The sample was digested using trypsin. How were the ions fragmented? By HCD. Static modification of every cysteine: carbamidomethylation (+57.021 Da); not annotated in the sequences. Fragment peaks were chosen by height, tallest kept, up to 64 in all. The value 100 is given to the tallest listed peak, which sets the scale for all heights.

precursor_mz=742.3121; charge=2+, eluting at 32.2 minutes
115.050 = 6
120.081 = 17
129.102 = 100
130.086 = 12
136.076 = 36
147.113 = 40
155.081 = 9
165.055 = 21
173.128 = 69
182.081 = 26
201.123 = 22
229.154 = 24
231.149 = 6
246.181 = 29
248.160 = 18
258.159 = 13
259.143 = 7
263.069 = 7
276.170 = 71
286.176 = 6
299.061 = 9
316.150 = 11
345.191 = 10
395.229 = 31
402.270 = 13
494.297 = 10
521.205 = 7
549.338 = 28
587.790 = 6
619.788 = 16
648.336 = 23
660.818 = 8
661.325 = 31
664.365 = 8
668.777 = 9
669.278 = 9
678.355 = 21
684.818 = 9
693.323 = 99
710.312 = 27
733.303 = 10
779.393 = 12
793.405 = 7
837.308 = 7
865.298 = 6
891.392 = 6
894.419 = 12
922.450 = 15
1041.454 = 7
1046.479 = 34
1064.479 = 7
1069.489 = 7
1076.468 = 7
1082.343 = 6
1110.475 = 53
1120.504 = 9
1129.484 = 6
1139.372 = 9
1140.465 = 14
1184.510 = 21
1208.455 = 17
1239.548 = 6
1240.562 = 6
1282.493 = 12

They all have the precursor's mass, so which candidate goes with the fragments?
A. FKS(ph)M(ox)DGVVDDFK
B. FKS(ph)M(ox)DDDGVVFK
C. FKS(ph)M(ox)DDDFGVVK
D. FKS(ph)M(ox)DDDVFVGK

Option: C; peptide: FKS(ph)M(ox)DDDFGVVK. Matches among the b and y ions: 7 for A, 9 for B, 13 for C and 9 for D.

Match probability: 0.99
Peaks accounted for: {"129.10": "y1-H2O", "693.32": "precursor-H3PO4^2", "276.17": "b2", "1110.48": "y10-H3PO4", "147.11": "y1", "246.18": "y2", "549.34": "y5", "710.31": "precursor-CH4SO^2", "229.15": "y2-NH3", "120.08": "immonium F", "1208.46": "y10", "619.79": "y11-H3PO4^2", "1140.47": "b10-H3PO4", "258.16": "b2-H2O", "402.27": "y4", "130.09": "y1-NH3", "894.42": "y8", "779.39": "y7", "733.30": "precursor-H2O^2", "345.19": "b3-H3PO4", "669.28": "y11^2+i", "668.78": "y11^2", "1139.37": "b9", "664.37": "y6", "1041.45": "y9", "259.14": "b2-NH3", "521.21": "b9-H3PO4^2", "837.31": "b7-H3PO4", "263.07": "internal M(ox)D", "1082.34": "b8"}